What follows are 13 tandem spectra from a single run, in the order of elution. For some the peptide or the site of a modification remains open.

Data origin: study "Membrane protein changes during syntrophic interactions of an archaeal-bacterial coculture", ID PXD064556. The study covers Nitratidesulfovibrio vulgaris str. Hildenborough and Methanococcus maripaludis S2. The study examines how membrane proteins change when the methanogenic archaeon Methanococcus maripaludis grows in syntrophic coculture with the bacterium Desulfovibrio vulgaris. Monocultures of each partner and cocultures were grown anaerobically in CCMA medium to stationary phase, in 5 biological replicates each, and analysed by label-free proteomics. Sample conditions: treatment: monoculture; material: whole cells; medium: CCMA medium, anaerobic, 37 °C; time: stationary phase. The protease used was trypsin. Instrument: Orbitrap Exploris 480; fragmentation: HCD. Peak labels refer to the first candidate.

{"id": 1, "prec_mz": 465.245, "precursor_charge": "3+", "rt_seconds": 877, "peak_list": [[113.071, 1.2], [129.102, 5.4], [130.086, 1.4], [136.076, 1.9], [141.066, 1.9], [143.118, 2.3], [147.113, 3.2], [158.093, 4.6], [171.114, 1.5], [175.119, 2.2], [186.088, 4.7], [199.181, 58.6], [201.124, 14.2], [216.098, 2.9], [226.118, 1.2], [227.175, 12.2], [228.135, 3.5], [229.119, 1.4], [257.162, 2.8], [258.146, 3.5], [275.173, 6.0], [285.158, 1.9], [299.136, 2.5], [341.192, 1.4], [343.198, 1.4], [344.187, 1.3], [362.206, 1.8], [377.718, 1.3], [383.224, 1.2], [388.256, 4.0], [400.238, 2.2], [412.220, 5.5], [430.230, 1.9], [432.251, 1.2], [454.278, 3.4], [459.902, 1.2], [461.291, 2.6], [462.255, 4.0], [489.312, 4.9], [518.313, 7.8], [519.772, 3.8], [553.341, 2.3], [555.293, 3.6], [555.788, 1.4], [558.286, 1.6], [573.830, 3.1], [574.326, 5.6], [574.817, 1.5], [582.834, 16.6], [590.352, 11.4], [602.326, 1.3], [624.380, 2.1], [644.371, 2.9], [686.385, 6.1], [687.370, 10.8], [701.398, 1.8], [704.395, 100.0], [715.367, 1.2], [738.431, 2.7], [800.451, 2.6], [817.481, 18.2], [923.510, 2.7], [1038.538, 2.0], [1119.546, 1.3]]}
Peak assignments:
y1 +K	147.113
y3 +GH	341.192
y4 +L	454.278
y5 +V	553.341
y6 +A	624.380
y7 +N	738.431
y10 +GGA	923.510
y10++	462.255
y11 +D	1038.538
y11++	519.772
y12++ +A	555.293
b2 +NA	186.088
b3 +V	285.158
y1-H2O	129.102
y1-NH3	130.086
a2	158.093
a3	257.162
Leading candidate: NAVADGGANAVLGHK (fairly confident, 90%)
Molecular formula: C58H96N20O20
Matched intensity: 13%
Precursor neutral mass: 1392.713 Da

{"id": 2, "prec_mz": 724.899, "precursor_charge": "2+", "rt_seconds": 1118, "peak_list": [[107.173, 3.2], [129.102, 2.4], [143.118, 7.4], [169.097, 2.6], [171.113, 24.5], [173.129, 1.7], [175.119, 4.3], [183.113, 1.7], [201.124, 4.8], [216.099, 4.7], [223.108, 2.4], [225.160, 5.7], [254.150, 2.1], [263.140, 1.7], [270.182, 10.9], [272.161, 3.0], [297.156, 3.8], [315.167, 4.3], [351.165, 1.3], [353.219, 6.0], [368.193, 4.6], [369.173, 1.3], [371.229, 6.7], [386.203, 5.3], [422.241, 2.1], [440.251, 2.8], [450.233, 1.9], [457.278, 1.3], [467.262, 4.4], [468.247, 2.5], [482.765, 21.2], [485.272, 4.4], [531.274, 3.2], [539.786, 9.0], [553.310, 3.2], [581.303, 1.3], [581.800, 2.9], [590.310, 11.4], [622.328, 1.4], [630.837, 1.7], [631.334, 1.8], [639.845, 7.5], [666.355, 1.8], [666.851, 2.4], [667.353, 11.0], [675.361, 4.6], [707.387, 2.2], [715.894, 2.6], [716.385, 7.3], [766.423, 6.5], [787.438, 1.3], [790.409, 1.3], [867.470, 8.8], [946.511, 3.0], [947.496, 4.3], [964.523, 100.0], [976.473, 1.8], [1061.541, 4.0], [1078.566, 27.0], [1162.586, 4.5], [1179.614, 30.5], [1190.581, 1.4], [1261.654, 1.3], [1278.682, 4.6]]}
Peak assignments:
y1 +R	175.119
y4 +SYK	553.310
y5 +N	667.353
y6 +V	766.423
y7 +T	867.470
y8 +P	964.523
y8++	482.765
y9 +N	1078.566
y9++	539.786
y10 +T	1179.614
y10++	590.310
y11 +V	1278.682
y11++	639.845
y12++ +A	675.361
b2 +VA	171.113
b3 +V	270.182
b4 +T	371.229
b5 +N	485.272
y8-H2O	946.511
y8-NH3	947.496
y9-NH3	1061.541
y9-NH3++	531.274
y10-NH3	1162.586
y10-H2O++	581.303
y10-NH3++	581.800
y11-NH3	1261.654
y11-H2O++	630.837
y11-NH3++	631.334
y12-NH3++	666.851
b4-H2O	353.219
b5-H2O	467.262
b5-NH3	468.247
a2	143.118
a5	457.278
prec-H2O++	715.894
prec-NH3++	716.385
internal VT-CO	173.129
internal VT-H2O	183.113
internal VT	201.124
internal TN	216.099
internal AVT-H2O	254.150
internal AVT	272.161
internal VTN-H2O	297.156
internal VTN	315.167
internal AVTN	386.203
Leading candidate: VAVTNPTVNSYKR (confident, 99%)
Molecular formula: C63H105N19O20
Matched intensity: 90%
Precursor neutral mass: 1447.783 Da

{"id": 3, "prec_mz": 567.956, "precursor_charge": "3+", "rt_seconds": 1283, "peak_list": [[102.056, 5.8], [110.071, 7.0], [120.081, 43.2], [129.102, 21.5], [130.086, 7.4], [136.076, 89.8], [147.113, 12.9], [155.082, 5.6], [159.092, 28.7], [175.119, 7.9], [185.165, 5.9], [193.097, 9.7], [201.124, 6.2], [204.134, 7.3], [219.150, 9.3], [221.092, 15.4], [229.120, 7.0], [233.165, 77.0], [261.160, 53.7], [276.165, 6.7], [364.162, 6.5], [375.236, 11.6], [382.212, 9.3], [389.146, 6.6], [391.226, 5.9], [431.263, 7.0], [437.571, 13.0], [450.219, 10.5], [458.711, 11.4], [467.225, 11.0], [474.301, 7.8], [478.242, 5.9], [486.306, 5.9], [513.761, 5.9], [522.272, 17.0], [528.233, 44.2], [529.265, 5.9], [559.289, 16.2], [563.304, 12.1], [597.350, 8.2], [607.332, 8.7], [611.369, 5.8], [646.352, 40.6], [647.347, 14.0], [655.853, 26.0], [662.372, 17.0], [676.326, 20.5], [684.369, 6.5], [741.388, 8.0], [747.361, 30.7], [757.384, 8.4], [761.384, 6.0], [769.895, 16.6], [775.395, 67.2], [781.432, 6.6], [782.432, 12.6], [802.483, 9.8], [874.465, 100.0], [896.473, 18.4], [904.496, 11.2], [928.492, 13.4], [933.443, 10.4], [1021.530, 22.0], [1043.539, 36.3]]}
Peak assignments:
y1 +R	175.119
y2 +T	276.165
y3 +V	375.236
y4 +V	474.301
y5 +H	611.369
y7 +GN	782.432
y8 +N	896.473
y9 +F	1043.539
y9++	522.272
y11++ +GI	607.332
y12++ +P	655.853
y13++ +G	684.369
y15++ +GG	741.388
y16++ +G	769.895
b2 +YG	221.092
y9-NH3++	513.761
y12-NH3++	647.347
y16-NH3++	761.384
a2	193.097
imm(H)	110.071
imm(F)	120.081
imm(Y)	136.076
Leading candidate: YGGGGPGIFNGNHVVTR (confident, 99%)
Molecular formula: C75H112N24O22
Matched intensity: 33%
Precursor neutral mass: 1700.846 Da

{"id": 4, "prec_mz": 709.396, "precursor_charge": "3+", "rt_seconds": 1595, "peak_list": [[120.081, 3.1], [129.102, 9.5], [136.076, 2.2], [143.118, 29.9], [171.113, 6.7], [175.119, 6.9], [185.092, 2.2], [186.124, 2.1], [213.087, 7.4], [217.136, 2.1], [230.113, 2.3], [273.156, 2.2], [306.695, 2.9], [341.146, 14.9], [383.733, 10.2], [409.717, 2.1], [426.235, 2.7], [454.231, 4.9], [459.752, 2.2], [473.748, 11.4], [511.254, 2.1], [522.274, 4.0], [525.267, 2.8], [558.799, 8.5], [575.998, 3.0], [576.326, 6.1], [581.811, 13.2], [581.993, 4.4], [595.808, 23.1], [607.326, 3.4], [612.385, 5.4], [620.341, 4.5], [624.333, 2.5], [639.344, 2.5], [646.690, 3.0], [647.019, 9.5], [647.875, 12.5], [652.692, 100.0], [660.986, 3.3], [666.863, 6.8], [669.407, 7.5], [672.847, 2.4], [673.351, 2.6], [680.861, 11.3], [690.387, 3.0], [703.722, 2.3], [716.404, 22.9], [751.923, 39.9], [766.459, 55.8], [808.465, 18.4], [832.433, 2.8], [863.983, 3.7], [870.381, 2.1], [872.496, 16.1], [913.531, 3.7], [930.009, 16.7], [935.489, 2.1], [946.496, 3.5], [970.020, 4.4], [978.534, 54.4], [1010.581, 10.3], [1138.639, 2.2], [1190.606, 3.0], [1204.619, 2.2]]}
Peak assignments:
y1 +R	175.119
y6	612.385
y6++	306.695
y7 +G	669.407
y8 +P	766.459
y8++	383.733
y9 +F	913.531
y10 +P	1010.581
y11 +Q	1138.639
y12++ +R	647.875
y13++ +H	716.404
y14++ +A	751.923
y15++ +I	808.465
y16++ +Q	872.496
y17++ +D	930.009
y17+++	620.341
y18++ +P	978.534
y18+++	652.692
y19+++ +L	690.387
b2 +GL	171.113
b5 +PDQ	511.254
b6 +I	624.333
b8 +AH	832.433
b10++ +RQ	558.799
b11++ +P	607.326
b12++ +F	680.861
y16-NH3++	863.983
y18-NH3++	970.020
a2	143.118
prec-NH3+++	703.722
internal PD-CO	185.092
internal PD	213.087
internal PDQ	341.146
internal LPDQ	454.231
internal PDQIA	525.267
imm(F)	120.081
Leading candidate: GLPDQIAHRQPFPGPGLAVR (confident, 99%)
Molecular formula: C96H152N30O25
Matched intensity: 79%
Precursor neutral mass: 2125.166 Da

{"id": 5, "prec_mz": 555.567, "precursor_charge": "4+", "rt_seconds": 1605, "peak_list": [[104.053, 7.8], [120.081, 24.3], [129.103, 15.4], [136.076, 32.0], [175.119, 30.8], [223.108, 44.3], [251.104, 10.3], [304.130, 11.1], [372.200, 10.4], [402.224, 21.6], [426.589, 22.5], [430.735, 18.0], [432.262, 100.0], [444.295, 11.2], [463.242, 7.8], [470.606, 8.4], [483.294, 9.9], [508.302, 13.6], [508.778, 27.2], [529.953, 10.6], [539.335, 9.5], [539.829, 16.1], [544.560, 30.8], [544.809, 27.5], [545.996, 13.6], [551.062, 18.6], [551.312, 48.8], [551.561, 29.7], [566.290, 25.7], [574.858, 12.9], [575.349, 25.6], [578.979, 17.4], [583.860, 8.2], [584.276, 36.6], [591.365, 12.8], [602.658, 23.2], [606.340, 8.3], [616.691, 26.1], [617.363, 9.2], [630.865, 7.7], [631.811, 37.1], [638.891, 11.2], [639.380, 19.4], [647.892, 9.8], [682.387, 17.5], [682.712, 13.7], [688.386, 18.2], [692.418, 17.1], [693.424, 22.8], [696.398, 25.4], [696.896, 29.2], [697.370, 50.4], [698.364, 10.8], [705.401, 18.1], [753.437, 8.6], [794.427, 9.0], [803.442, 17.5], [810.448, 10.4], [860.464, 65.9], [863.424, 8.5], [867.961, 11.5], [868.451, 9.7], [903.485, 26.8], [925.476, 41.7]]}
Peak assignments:
y1 +R	175.119
y10++	583.860
y11++ +Q	647.892
y11+++	432.262
y12++ +D	705.401
y12+++	470.606
y13+++ +L	508.302
y14+++ +I	545.996
y16+++ +PD	616.691
b3 +TNR	372.200
b5 +PD	584.276
b6 +I	697.370
b7 +L	810.448
b8 +D	925.476
b8++	463.242
b16+++	606.340
b18+++ +LD	682.387
y8-NH3++	483.294
y9-H2O++	539.335
y9-NH3++	539.829
y10-H2O++	574.858
y10-NH3++	575.349
y11-H2O++	638.891
y11-NH3++	639.380
y12-H2O++	696.398
y12-NH3++	696.896
y13-NH3++	753.437
prec-H2O++++	551.062
prec-NH3++++	551.312
prec-NH3++++ iso1	551.561
Leading candidate: TNRPDILDQALLRPGRLDR (fairly confident, 90%)
Molecular formula: C94H163N33O29
Matched intensity: 50%
Precursor neutral mass: 2218.239 Da

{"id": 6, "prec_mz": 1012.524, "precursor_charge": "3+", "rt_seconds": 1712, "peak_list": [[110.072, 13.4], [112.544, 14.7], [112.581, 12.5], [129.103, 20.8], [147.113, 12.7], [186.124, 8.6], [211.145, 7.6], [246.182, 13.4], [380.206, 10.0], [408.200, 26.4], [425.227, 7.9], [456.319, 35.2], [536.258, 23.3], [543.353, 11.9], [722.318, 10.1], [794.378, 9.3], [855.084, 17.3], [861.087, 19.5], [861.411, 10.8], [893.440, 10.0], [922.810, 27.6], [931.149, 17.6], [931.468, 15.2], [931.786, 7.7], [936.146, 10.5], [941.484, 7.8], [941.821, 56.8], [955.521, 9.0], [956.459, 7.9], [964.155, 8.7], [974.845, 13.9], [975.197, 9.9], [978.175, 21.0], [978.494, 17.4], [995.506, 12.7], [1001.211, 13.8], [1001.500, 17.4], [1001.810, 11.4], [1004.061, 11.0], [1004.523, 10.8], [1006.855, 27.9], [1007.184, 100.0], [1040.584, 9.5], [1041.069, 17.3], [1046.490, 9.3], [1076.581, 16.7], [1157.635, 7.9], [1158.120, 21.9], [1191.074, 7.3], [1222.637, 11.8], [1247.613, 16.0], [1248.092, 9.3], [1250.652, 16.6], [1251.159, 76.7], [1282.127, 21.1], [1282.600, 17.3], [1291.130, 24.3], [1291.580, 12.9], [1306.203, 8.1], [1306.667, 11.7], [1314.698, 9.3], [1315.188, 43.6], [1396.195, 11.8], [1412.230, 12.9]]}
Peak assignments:
y1 +K	147.113
y2 +V	246.182
y4 +PL	456.319
y5 +S	543.353
y19++	955.521
y21++ +GI	1040.584
y23++ +YA	1157.635
y25++ +GE	1250.652
y26++ +Q	1314.698
y28+++ +GH	941.484
b4	408.200
b5 +Q	536.258
b7 +GE	722.318
y1-H2O	129.103
b16-NH3++	794.378
b26-NH3++	1282.127
a2	186.124
a4	380.206
prec-NH3+++	1006.855
imm(H)	110.072
Leading candidate: NVGHQGEYAGIAQAAHSARGDAFALSPLVK (fairly confident, 90%)
Molecular formula: C133H207N41O41
Matched intensity: 27%
Precursor neutral mass: 3034.550 Da

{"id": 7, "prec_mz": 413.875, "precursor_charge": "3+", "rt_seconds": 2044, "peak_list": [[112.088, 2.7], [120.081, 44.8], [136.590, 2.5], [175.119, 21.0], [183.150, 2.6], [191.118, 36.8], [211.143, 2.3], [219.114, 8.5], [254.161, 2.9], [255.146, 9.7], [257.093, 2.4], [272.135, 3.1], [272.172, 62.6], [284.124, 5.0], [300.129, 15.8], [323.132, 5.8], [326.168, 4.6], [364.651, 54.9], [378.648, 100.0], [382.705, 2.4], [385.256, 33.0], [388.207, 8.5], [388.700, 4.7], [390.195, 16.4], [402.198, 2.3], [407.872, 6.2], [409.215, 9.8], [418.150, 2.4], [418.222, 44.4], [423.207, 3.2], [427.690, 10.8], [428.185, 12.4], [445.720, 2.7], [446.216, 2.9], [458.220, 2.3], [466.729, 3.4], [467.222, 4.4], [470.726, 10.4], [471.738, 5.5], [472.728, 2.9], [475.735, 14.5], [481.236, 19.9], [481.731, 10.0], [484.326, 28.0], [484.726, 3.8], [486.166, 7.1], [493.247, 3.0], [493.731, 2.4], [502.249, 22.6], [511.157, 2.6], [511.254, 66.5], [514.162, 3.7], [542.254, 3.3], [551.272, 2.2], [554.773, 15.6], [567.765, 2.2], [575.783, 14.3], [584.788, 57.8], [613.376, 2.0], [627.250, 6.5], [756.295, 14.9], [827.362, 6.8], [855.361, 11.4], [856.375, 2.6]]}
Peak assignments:
y1 +R	175.119
y2 +P	272.172
y2++	136.590
y3 +I	385.256
y4 +V	484.326
y8++	475.735
y9++ +A	511.254
y10++ +F	584.788
y10+++	390.195
b2 +AF	219.114
b5 +AD(ca)A	514.162
b6 +L	627.250
b7 +E	756.295
b8 +V	855.361
y2-H2O	254.161
y2-NH3	255.146
y8-H2O++	466.729
y8-NH3++	467.222
y9-H2O++	502.249
y10-H2O++	575.783
a2	191.118
a5	486.166
a8	827.362
prec-H2O+++	407.872
internal IP-CO	183.150
internal IP	211.143
imm(R-NH3)	112.088
imm(F)	120.081
Leading candidate: AFADALEVIPR with a calcium ion in place of two protons (+37.947 Da) (unlocalised) (fairly confident, 90%)
Precursor neutral mass: 1238.603 Da

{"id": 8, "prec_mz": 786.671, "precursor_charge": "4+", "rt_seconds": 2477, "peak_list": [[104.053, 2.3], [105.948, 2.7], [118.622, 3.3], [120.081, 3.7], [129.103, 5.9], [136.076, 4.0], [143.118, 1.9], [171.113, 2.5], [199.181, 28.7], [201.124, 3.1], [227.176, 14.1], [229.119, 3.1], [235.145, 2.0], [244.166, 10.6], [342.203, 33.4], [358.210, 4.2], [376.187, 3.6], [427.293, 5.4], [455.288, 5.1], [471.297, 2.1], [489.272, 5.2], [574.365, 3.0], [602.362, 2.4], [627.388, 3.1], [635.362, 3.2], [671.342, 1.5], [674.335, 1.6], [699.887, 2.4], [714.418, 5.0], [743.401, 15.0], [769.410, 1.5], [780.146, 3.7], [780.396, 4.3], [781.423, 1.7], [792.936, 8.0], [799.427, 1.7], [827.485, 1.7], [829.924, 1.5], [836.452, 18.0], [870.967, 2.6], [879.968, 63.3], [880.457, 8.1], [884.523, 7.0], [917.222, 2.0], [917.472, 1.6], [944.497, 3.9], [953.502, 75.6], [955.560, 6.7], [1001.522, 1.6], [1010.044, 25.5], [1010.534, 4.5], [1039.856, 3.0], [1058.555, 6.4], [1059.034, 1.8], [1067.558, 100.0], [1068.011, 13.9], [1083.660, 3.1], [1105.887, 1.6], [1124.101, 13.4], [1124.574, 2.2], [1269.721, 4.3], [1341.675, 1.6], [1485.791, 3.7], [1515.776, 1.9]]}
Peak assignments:
y2 +PK	244.166
y3 +N	358.210
y7	743.401
y9 +VL	955.560
y14++	699.887
b14	1515.776
y1-H2O	129.103
imm(M)	104.053
imm(Y)	136.076
Leading candidate: VPIYMGAQGPKMLETAGSIADGVLINASNPK with an M+1 precursor (tentative, 60%)
Precursor neutral mass: 3142.655 Da (M+1 peak)

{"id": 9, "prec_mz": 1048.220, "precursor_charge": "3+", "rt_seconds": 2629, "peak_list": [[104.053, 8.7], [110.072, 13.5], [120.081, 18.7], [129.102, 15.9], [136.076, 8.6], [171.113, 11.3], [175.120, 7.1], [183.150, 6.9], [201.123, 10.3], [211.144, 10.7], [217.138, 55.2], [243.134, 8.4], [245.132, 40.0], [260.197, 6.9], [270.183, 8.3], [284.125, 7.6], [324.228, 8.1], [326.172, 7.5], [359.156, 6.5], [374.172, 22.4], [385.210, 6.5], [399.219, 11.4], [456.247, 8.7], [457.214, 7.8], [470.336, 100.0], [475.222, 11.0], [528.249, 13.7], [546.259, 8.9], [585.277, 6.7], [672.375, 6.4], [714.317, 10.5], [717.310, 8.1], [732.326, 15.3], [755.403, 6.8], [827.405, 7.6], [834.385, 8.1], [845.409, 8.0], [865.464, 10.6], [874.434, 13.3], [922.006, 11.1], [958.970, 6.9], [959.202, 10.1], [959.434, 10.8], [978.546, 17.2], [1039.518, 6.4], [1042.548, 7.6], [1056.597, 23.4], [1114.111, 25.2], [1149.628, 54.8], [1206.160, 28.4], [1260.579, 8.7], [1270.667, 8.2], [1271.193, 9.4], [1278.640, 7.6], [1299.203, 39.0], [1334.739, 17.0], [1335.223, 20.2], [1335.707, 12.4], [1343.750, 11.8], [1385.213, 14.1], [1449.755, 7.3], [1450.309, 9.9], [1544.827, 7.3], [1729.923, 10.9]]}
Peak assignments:
y2 +IK	260.197
y4 +PL	470.336
y12	1343.750
y12++	672.375
y14 +SN	1544.827
y16 +NA	1729.923
y16++	865.464
y17++ +I	922.006
y18++ +L	978.546
y20++ +GV	1056.597
y21++ +D	1114.111
y22++ +A	1149.628
y23++ +I	1206.160
y24++ +E	1270.667
y25++ +G	1299.203
y26++ +A	1334.739
y27++ +T	1385.213
y28++ +E	1449.755
b2 +ML	245.132
b3 +E	374.172
b4 +T	475.222
b5 +A	546.259
b7 +GE	732.326
b8 +I	845.409
y1-H2O	129.102
b4-H2O	457.214
b5-H2O	528.249
b6-H2O	585.277
b7-H2O	714.317
b8-H2O	827.405
b25-H2O++	1278.640
a2	217.138
prec-NH3+++	1042.548
internal AV	171.113
internal PL-CO	183.150
internal PL	211.144
internal LE	243.134
internal GVL	270.183
internal PLI	324.228
internal ETAG	359.156
internal DGVL	385.210
imm(M)	104.053
imm(F)	120.081
Leading candidate: MLETAGEIADGVLINASNP(ox)KDFEAAVPLIK (leaning, 65%)
Precursor neutral mass: 3141.638 Da

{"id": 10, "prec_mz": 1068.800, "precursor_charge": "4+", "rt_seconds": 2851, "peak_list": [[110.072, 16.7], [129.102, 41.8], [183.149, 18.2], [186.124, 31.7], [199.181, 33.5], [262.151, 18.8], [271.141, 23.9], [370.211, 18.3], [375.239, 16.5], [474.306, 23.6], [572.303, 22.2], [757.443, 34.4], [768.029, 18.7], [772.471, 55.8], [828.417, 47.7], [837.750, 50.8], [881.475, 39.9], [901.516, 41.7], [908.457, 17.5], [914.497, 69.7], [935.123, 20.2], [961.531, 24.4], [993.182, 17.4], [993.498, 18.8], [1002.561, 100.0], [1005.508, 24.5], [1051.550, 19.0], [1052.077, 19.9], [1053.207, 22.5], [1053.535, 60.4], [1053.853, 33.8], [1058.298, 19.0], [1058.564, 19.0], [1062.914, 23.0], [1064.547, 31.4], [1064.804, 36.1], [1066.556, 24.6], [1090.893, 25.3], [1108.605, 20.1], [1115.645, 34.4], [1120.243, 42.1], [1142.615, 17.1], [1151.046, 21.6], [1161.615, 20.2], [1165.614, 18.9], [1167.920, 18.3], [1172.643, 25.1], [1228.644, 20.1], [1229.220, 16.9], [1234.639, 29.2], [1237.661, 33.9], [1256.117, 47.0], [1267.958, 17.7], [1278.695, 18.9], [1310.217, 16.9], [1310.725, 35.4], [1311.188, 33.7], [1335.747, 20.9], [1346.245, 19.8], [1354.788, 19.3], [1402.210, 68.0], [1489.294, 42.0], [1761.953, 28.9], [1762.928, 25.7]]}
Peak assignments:
y2 +SR	262.151
y3 +L	375.239
y4 +V	474.306
y7 +GQI	772.471
y8 +E	901.516
y9 +T	1002.561
y10 +I	1115.645
y11 +Y	1278.695
y12 +G	1335.747
y16	1761.953
y16++	881.475
y25++	1402.210
y25+++	935.123
y30+++	1120.243
b2 +GK	186.124
b6	572.303
b9 +TQI	914.497
b21++	1151.046
b23++ +PI	1256.117
b23+++	837.750
b25+++ +PD	908.457
b30+++	1090.893
y21-NH3++	1161.615
prec-NH3++++	1064.547
imm(H)	110.072
prec-NH3++++ iso1	1064.804
Leading candidate: GKEGTVTQIPILTMPDDDITH(ox)PIPDLTGYITEGQIVLSR with a sodium ion in place of a proton (+21.982 Da); the site is not settled (doubtful, 15%); else GKEGTVTQIPILTM(ox)PDDDITHPIPDLTGYITEGQIVLSR + a sodium ion in place of a proton (+21.982 Da) (site open) (doubtful, 15%)
Precursor neutral mass: 4271.171 Da

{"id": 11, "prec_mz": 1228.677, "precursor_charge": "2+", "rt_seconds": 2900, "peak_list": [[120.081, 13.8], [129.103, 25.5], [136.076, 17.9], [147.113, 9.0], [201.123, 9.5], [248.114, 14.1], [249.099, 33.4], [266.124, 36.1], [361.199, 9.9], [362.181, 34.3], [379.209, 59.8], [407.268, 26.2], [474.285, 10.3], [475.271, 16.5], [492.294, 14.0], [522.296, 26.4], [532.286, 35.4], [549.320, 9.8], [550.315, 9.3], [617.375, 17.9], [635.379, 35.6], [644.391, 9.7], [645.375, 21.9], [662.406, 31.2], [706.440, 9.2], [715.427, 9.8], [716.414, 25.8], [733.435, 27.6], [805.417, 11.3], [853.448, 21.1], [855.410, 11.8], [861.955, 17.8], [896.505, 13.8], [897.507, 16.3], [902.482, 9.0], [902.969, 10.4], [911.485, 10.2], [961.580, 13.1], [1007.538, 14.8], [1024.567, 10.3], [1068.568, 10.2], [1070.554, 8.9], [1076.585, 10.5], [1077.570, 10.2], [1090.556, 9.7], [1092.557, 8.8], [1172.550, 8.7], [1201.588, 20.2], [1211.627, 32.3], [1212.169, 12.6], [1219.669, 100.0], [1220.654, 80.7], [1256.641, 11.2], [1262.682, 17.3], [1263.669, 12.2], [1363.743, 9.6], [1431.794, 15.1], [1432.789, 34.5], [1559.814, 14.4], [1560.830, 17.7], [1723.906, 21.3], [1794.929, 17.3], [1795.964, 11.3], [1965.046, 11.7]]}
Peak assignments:
y1 +K	147.113
y3 +FI	407.268
y4 +D	522.296
y5 +I	635.379
y8 +NLV	961.580
y9 +D	1076.585
y11 +N(deam)A	1262.682
y13 +GL	1432.789
y14 +Q	1560.830
y15 +Y	1723.906
y16 +A	1794.929
y18 +GL	1965.046
b2 +QH	266.124
b3 +L	379.209
b4 +L	492.294
b5 +G	549.320
b6 +L	662.406
b7 +A	733.435
b8 +Y	896.505
b9 +Q	1024.567
b15++	805.417
b16++ +L	861.955
b17++ +V	911.485
y1-H2O	129.103
y5-H2O	617.375
b2-H2O	248.114
b2-NH3	249.099
b3-H2O	361.199
b3-NH3	362.181
b4-H2O	474.285
b4-NH3	475.271
b5-NH3	532.286
b6-H2O	644.391
b6-NH3	645.375
b7-H2O	715.427
b7-NH3	716.414
b9-NH3	1007.538
b16-NH3++	853.448
b17-H2O++	902.482
b17-NH3++	902.969
b20-NH3++	1090.556
prec-H2O++	1219.669
imm(F)	120.081
imm(Y)	136.076
Leading candidate: QHLLGLAYQGLN(deam)ADNLVIDFIK (leaning, 75%)
Precursor neutral mass: 2455.339 Da

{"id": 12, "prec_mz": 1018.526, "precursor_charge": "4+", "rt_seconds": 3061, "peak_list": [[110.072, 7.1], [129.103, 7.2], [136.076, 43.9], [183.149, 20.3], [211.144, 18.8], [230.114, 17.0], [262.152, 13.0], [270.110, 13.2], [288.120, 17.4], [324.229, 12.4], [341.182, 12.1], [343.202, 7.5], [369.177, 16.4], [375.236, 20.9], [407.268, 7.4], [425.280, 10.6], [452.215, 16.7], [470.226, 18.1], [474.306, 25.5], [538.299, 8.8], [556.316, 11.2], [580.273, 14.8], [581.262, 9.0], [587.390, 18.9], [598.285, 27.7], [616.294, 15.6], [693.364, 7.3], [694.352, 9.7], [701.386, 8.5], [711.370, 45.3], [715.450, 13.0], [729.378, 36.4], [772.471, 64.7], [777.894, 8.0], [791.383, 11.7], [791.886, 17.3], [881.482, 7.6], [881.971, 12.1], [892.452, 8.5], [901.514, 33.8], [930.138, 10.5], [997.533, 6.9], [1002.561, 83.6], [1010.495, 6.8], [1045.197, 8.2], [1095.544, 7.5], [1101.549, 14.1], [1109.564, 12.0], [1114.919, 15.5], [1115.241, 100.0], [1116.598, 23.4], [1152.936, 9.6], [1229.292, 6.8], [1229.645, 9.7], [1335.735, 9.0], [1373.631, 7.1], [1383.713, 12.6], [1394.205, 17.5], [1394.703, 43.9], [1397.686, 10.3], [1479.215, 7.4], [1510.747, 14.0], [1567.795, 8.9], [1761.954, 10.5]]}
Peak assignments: no assignments
Leading candidate: unknown
Precursor neutral mass: 4070.075 Da

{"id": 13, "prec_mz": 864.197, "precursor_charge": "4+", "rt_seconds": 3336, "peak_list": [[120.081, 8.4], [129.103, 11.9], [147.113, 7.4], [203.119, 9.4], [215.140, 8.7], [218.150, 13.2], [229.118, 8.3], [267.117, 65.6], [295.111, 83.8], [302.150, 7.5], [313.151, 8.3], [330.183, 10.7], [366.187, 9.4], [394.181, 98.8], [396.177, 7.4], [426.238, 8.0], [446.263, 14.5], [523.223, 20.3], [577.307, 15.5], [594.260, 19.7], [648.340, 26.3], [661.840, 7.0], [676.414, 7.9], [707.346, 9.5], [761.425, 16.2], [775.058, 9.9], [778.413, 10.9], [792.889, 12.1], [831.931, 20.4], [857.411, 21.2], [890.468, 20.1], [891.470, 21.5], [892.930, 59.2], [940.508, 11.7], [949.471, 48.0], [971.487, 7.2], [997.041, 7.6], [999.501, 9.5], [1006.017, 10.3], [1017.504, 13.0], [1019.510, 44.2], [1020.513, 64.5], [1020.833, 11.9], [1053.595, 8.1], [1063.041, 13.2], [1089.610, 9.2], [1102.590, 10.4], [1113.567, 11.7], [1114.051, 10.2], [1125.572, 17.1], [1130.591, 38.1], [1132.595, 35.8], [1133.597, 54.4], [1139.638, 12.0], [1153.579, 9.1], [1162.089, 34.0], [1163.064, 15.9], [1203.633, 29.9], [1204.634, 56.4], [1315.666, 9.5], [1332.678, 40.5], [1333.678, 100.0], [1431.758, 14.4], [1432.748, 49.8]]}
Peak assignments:
y11++	661.840
y13++ +FD	792.889
y14++ +E	857.411
y15++ +A	892.930
y16++ +L	949.471
y17++ +L	1006.017
y18++ +N	1063.041
y19++ +T	1113.567
y20++ +P	1162.089
y20+++	775.058
b9	1017.504
b10 +L	1130.591
b14++	778.413
y20-NH3++	1153.579
b9-H2O	999.501
a10	1102.590
internal PTN	313.151
internal LPTN	426.238
imm(F)	120.081
Leading candidate: VDMDRISISLPTNLLAEFDEIIEERGYASR with an M+1 precursor (fairly confident, 90%)
Molecular formula: C150H242N40O51S
Matched intensity: 23%
Precursor neutral mass: 3452.759 Da (M+1 peak)